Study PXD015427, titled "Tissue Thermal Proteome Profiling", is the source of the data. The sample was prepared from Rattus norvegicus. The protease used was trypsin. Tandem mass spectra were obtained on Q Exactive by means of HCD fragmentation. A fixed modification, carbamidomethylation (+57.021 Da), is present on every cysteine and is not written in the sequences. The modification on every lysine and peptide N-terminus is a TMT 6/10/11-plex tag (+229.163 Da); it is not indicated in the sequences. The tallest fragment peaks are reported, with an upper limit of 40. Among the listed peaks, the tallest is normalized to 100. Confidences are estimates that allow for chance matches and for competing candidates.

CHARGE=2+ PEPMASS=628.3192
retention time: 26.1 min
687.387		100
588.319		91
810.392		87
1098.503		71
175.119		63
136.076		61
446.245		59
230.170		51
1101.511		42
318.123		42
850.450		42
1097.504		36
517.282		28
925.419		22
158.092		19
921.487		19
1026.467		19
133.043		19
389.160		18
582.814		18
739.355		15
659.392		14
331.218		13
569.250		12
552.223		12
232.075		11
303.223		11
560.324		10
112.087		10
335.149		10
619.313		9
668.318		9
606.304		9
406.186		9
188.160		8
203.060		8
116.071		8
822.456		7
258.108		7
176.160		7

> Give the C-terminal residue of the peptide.
Arginine, written R.

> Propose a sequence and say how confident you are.
  TDAAVYACR [99%]

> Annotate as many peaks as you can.
687.387 is b5, 588.319 is b4, 810.392 is y7, 175.119 is y1, 136.076 is imm(Y), 446.245 is b2, 230.170 is intact tag, 318.123 is y2-NH3, 850.450 is b6, 517.282 is b3, 925.419 is y8, 158.092 is y1-NH3, 921.487 is b7, 133.043 is imm(C(cam)), 389.160 is y3-NH3, 739.355 is y6, 659.392 is a5, 331.218 is b1, 569.250 is y4, 552.223 is y4-NH3, 232.075 is int AC, 303.223 is a1, 560.324 is a4, 112.087 is imm(R-NH3), 335.149 is y2, 619.313 is precursor-H2O++, 668.318 is y5, 406.186 is y3, 822.456 is a6, 258.108 is int DAA